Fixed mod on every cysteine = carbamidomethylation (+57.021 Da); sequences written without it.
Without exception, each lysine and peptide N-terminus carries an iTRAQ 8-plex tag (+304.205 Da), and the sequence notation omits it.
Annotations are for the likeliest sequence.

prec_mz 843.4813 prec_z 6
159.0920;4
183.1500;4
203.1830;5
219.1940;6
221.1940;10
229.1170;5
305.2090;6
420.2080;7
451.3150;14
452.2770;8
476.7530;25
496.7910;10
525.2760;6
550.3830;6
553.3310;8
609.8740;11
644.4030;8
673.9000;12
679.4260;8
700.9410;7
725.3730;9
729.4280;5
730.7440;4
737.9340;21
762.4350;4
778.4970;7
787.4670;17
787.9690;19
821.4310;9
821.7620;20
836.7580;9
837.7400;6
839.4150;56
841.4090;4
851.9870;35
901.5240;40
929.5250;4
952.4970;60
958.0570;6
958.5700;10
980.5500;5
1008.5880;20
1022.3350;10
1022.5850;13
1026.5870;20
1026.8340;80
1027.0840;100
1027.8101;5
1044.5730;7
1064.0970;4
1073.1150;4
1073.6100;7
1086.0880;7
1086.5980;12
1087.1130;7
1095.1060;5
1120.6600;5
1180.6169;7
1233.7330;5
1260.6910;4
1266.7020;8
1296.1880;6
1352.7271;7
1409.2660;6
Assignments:
496.7910 y6 2+
553.3310 y7 2+ +L
609.8740 y8 2+ +L
673.9000 y9 2+ +Q
737.9340 y10 2+ +Q
787.4670 y11 2+ +V
851.9870 y12 2+ +E
901.5240 y13 2+ +V
958.0570 y14 2+ +I
1008.5880 y15 2+ +T
1073.1150 y16 2+ +E
452.2770 b1 +F
725.3730 b4 +SEG
839.4150 b5 +N
952.4970 b6 +L
729.4280 y10-NH3 2+
1064.0970 y16-H2O 2+
305.2090 intact tag
787.9690 y11 2+ 13C
1073.6100 y16 2+ 13C
Top candidate: FSEGNLPPIYSAIKIILDDNTETIVEVQQLLGDNKVR as its M+1 isotope
Estimated confidence: tentative, 55%
Close rivals: FSEGNLPPIYSAIKIILDDN(+0.98)TETIVEVQQLLGDNKVR (speculative, 20%); anything else (speculative, 25%)

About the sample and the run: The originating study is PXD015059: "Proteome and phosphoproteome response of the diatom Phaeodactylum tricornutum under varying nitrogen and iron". The sample derives from Phaeodactylum tricornutum. Recorded for this sample: material: cells. The protein sample was treated with trypsin for digestion. Spectrometer: LTQ Orbitrap Velos.